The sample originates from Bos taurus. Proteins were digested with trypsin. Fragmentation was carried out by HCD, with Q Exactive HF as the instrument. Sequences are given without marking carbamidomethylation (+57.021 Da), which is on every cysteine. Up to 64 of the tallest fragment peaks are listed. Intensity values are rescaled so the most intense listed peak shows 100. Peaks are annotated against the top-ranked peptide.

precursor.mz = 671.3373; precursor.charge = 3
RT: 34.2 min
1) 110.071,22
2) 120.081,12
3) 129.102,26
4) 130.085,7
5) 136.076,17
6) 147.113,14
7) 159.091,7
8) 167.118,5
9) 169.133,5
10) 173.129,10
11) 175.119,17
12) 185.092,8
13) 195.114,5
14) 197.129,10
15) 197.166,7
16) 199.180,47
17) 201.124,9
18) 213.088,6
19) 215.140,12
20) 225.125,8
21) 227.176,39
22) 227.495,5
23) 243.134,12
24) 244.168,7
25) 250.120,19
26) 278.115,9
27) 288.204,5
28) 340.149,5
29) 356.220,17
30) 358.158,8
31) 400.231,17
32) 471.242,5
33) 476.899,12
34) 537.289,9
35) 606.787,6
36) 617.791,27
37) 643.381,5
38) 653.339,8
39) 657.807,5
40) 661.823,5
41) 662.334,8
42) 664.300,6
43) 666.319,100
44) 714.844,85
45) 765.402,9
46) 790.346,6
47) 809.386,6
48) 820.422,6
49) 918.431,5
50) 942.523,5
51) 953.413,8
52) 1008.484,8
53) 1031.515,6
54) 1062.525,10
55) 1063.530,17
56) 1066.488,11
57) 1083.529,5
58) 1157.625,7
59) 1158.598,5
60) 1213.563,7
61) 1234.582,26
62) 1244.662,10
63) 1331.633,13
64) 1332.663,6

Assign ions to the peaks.
110.071 = immonium H, 167.118 = internal PP-CO, 175.119 = y1+, 185.092 = internal DP-CO, 195.114 = internal PP, 199.180 = a2+, 213.088 = internal DP, 215.140 = internal LE-CO, 225.125 = internal LE-H2O, 227.176 = b2+, 243.134 = internal LE, 356.220 = b3+, 400.231 = y4+, 471.242 = internal LELD, 537.289 = y5+, 617.791 = y11++, 657.807 = y12-NH3++, 714.844 = y13++, 765.402 = y7+, 1008.484 = y9+, 1234.582 = y11+, 1331.633 = y12+

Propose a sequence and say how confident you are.
LLELDPPPEQDVEHPGAR (99%)

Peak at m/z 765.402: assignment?
The signal at m/z 765.402 corresponds to y7+, namely the last 7 residues (VEHPGAR), charge 1+.

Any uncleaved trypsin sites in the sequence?
It has none.